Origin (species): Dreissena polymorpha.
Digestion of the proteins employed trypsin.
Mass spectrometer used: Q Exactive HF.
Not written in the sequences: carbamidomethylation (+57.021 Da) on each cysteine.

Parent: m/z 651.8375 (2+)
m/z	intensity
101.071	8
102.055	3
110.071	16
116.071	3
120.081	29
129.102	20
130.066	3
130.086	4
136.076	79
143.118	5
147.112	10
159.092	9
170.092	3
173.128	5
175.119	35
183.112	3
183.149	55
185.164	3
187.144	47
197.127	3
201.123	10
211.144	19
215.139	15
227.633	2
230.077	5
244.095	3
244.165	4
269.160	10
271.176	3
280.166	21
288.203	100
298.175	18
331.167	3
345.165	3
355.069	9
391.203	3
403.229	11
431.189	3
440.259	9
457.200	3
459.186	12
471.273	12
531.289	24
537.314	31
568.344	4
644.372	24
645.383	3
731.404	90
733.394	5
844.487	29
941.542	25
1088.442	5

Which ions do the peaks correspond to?
immonium Q 101.071, immonium Y 136.076, internal LS-CO 173.128, y(1) 175.119, internal LS-H2O 183.112, internal PL-CO 183.149, internal LS 201.123, internal PL 211.144, internal QD 244.095, y(2)-NH3 271.176, internal PLS-H2O 280.166, y(2) 288.203, internal PLS 298.175, y(3) 403.229, a(4) 431.189, b(4) 459.186, y(8) 2+ 471.273, y(4) 531.289, y(5) 644.372, y(6) 731.404, y(7) 844.487, y(8) 941.542

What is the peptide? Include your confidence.
[-17.0265]-QSYPLSIQDIR [very strong]

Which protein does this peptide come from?
Uncharacterized protein (DPMN_191779, A0A9D3XZT7), residues 31 to 41.

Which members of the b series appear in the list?
b4.

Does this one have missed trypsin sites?
No site was missed.